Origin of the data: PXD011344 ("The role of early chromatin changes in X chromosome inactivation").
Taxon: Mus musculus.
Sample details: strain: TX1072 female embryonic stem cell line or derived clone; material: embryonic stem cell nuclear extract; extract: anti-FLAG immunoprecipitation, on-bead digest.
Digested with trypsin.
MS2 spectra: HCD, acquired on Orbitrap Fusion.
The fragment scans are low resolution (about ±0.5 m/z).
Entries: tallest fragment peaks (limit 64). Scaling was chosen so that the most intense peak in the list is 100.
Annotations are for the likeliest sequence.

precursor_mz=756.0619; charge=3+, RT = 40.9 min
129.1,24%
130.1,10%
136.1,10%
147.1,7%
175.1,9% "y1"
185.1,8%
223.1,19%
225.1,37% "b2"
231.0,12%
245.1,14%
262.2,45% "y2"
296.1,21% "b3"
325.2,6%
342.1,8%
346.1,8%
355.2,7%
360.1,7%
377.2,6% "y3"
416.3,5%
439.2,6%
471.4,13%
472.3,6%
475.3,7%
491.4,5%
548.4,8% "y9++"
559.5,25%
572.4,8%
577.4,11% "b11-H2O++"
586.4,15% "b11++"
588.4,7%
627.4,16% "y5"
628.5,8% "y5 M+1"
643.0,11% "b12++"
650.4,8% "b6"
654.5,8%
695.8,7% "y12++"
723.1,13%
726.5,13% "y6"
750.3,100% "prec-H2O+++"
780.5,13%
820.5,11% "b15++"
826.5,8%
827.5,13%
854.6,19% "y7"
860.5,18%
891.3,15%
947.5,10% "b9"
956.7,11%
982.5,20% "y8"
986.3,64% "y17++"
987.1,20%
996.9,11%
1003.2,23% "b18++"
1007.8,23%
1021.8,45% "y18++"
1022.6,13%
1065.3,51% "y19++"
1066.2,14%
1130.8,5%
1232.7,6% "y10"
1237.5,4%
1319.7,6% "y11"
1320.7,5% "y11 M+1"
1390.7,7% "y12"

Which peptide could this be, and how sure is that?
HSAPEQLLASHLQQVHLDSR
Match confidence: 99%

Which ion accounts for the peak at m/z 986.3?
m/z 986.3 is identified as y17++, representing the last 17 residues (PEQLLASHLQQVHLDSR), charge 2+.

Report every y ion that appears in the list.
y1, y2, y3, y5, y6, y7, y8, y9, y10, y11, y12, y17, y18 and y19.

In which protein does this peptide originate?
Protein Shroom4 (Shroom4, Q1W617), residues 411 to 430.

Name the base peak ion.
m/z 750.3 is prec-H2O+++: the whole peptide after loss of water.